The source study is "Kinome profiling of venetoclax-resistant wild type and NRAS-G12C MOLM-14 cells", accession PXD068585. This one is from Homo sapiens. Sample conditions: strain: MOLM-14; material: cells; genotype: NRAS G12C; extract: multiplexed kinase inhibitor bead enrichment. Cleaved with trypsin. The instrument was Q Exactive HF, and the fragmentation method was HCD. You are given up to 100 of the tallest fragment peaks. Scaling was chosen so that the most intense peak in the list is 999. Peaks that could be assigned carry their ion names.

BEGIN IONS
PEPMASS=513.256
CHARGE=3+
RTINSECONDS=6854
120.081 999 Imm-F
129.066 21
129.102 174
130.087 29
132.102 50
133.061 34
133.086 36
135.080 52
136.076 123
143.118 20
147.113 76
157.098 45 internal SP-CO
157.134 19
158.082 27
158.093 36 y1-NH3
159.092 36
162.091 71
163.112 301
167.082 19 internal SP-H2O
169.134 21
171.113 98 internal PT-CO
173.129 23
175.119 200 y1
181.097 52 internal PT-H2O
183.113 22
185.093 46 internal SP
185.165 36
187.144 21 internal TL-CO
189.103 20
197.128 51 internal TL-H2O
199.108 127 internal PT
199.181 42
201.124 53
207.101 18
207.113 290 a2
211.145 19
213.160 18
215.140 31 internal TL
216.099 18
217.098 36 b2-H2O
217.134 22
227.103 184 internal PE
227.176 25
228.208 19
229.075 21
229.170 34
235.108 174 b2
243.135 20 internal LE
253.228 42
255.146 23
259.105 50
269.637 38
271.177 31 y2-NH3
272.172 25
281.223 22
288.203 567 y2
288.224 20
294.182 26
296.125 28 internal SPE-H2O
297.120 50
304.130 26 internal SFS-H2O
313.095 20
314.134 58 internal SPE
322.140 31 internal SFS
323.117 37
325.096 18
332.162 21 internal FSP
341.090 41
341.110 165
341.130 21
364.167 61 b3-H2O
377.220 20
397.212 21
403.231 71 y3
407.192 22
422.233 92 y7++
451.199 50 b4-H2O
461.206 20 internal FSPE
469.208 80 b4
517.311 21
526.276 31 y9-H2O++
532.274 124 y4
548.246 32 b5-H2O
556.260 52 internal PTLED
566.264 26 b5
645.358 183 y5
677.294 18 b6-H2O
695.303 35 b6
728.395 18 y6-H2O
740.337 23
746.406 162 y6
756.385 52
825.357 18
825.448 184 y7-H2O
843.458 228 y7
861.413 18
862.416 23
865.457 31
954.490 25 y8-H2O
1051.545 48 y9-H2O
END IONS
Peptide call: FSFSPEPTLEDIR
Conf.: confident
Also possible: none close
Mods: none; Molecular formula: C70H104N16O23; Calculated monoisotopic mass: 1536.7460 Da; From protein: dCTP pyrophosphatase 1 (DCTPP1, Q9H773); Location: 23-35; Protein's organism: Homo sapiens; Measured neutral mass: 1536.746 Da; Residues the ladder does not order: F1-S2, F3-S4